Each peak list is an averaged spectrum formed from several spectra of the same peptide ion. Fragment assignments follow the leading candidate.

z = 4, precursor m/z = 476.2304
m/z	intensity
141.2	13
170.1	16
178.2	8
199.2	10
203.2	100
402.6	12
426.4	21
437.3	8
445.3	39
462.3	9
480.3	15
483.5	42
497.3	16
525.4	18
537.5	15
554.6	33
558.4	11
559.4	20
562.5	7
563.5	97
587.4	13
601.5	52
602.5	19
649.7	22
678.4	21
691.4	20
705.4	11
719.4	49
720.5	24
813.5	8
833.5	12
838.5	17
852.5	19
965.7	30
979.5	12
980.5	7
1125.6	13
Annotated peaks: 601.5 is y5, 426.4 is y7++, 965.7 is y9, 483.5 is y9++, 1125.6 is y10, 563.5 is y10++, 649.7 is y12++, 558.4 is y15+++, 445.3 is b4, 833.5 is y7-H2O, 587.4 is b5-H2O, 203.2 is a2, 678.4 is a6, 602.5 is y5 13C
Call: TEITC[+57.0215]TAC[+57.0215]GGHLGHIFK, 90%
Molecular formula: C81H128N24O25S2
Monoisotopic mass: 1900.8924 Da
Matched intensity: 57%
Cleavages seen: 7 of 16
Stretches of unproven order: T1-E2, I3-T4, T6-A7, H11-L12, G13-K17

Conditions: The specimen is from Zea mays. The fragmentation method was HCD. Fragments were measured at unit resolution, so match them within 0.5 m/z.